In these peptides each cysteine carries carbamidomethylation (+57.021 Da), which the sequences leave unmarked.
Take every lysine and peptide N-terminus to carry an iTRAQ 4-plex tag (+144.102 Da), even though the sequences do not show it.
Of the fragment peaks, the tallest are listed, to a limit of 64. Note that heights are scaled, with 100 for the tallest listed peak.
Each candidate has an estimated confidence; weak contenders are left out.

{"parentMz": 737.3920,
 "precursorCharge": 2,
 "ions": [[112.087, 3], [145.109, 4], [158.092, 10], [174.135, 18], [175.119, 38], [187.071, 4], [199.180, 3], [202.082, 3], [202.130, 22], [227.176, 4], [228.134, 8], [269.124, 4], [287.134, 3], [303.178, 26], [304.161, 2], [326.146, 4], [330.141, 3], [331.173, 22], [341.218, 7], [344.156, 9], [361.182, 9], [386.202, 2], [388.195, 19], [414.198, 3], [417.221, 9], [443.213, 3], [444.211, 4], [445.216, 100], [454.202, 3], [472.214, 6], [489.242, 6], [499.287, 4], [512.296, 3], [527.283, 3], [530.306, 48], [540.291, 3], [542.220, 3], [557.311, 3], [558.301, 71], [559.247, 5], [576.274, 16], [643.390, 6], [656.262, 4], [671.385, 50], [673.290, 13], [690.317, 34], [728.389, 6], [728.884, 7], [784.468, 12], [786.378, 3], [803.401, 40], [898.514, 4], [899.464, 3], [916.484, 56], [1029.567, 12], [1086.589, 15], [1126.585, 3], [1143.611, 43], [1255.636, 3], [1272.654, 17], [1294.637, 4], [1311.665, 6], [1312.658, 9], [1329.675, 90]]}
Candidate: GEGGILINSQGER
ID confidence: 99%
Runners-up: -
Monoisotopic mass: 1472.7705 Da
Precursor error: -0.7 ppm
Bonds covered: 12 of 12
Protein match: Succinate dehydrogenase [ubiquinone] flavoprotein subunit, mitochondrial (Sdha, Q8K2B3)
Protein positions: 313-325
Organism: Mus musculus
Measured neutral mass: 1472.769 Da
Annotated peaks: 112.087 R-NH3 immonium; 145.109 intact tag; 158.092 y1-NH3; 174.135 a1; 175.119 y1; 187.071 internal EG; 199.180 internal IL-CO; 202.082 internal NS; 202.130 b1; 227.176 internal IL; 228.134 internal IN; 287.134 y2-NH3; 303.178 a2; 304.161 y2; 330.141 internal NSQ; 331.173 b2; 341.218 internal LIN; 344.156 y3-NH3; 361.182 y3; 388.195 b3; 417.221 a4; 445.216 b4; 472.214 y4-NH3; 489.242 y4; 530.306 a5; 540.291 b5-H2O; 558.301 b5; 559.247 y5-NH3; 576.274 y5; 643.390 a6; 671.385 b6; 673.290 y6-NH3; 690.317 y6; 728.389 precursor-H2O 2+; 728.884 precursor-NH3 2+; 784.468 b7; 786.378 y7-NH3; 803.401 y7; 898.514 b8; 899.464 y8-NH3; 916.484 y8; 1029.567 y9; 1086.589 y10; 1126.585 y11-NH3; 1143.611 y11; 1255.636 y12-NH3; 1272.654 y12

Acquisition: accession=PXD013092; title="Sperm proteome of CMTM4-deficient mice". The sample comes from Mus musculus. Sample conditions: material: sperm; itraq mix: Cmtm4 knockout and wild type. Protease used: trypsin. Spectra were acquired on Q Exactive.